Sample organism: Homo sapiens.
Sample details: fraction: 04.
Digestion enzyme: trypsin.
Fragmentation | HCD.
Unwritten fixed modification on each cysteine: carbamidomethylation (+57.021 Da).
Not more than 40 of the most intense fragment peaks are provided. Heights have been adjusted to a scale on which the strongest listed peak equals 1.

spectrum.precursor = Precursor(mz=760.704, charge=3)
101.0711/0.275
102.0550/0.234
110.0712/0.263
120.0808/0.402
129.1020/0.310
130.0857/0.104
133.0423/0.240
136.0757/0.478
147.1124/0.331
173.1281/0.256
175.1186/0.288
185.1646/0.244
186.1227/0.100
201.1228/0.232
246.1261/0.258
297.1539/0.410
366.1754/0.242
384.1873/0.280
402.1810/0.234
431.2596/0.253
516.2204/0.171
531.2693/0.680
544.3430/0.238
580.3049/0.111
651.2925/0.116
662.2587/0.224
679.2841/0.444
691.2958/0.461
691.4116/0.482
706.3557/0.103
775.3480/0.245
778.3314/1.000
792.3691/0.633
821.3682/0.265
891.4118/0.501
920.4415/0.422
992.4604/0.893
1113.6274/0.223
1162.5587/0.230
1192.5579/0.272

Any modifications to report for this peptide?
No, there is none to report.

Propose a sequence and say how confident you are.
CLQNYIPAQSLTLSCPVCR
Reliability: very high, 99%

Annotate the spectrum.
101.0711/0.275 [Imm-Q]
102.0550/0.234 [unassigned]
110.0712/0.263 [unassigned]
120.0808/0.402 [unassigned]
129.1020/0.310 [unassigned]
130.0857/0.104 [unassigned]
133.0423/0.240 [a1+]
136.0757/0.478 [Imm-Y]
147.1124/0.331 [unassigned]
173.1281/0.256 [SL-CO internal]
175.1186/0.288 [y1+]
185.1646/0.244 [unassigned]
186.1227/0.100 [unassigned]
201.1228/0.232 [SL internal]
246.1261/0.258 [a2+]
297.1539/0.410 [PAQ internal]
366.1754/0.242 [unassigned]
384.1873/0.280 [PAQS internal]
402.1810/0.234 [b3+]
431.2596/0.253 [unassigned]
516.2204/0.171 [b4+]
531.2693/0.680 [y4+]
544.3430/0.238 [unassigned]
580.3049/0.111 [unassigned]
651.2925/0.116 [a5+]
662.2587/0.224 [b5-NH3+]
679.2841/0.444 [b5+]
691.2958/0.461 [y5+]
691.4116/0.482 [unassigned]
706.3557/0.103 [unassigned]
775.3480/0.245 [b6-NH3+]
778.3314/1.000 [y6+]
792.3691/0.633 [b6+]
821.3682/0.265 [unassigned]
891.4118/0.501 [y7+]
920.4415/0.422 [unassigned]
992.4604/0.893 [y8+]
1113.6274/0.223 [unassigned]
1162.5587/0.230 [unassigned]
1192.5579/0.272 [unassigned]

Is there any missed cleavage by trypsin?
None present.

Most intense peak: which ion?
The peak at m/z 778.3314 is the ion y6+, which here means the last 6 residues (SCPVCR), charge 1+.

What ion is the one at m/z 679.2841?
Ion b5+ is the peak at m/z 679.2841: the first 5 residues (CLQNY), charge 1+.